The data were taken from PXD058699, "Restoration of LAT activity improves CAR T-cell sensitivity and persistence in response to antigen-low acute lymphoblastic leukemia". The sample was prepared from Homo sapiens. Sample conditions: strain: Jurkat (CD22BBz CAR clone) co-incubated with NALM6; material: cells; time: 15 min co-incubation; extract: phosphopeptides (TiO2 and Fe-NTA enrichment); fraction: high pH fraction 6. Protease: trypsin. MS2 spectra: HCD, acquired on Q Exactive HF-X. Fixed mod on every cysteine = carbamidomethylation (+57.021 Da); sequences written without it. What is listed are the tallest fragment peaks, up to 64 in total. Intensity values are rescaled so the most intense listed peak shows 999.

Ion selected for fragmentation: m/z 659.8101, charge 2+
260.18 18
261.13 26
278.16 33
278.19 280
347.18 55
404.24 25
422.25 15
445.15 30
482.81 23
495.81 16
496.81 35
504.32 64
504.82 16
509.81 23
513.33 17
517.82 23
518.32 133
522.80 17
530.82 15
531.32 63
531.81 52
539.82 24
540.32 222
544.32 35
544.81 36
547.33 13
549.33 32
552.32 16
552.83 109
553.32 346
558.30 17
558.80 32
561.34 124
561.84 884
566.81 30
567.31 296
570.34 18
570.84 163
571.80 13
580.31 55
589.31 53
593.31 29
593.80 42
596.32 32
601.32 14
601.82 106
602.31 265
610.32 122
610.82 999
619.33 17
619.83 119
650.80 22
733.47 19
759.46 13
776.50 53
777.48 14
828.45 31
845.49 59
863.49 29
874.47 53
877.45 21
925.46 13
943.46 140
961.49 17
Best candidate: DR[+6.0201]S[+79.9663]PIR[+6.0201]GS[+79.9663]PR[+6.0201]
Est. probability: 0.98
Lower-ranked matches: -
PTMs: a heavy SILAC label on R2, phosphorylation on S3, a heavy SILAC label on R6, phosphorylation on S8 and a heavy SILAC label on R10
Calculated mass: 1317.6090 Da
Error: -2.5 ppm
Organism: Homo sapiens
Order not shown by the fragments: P4-S8, P9-R10
Explained peaks: 260.18 y2-H2O; 261.13 b2-NH3; 278.16 b2; 278.19 y2; 347.18 b3-H3PO4; 404.24 y4-H3PO4; 445.15 b3; 553.32 y9-H3PO4++; 602.31 y9++; 610.82 precursor-H3PO4++; 650.80 precursor-H2O++; 776.50 y7-H3PO4; 874.47 y7; 943.46 b8-H3PO4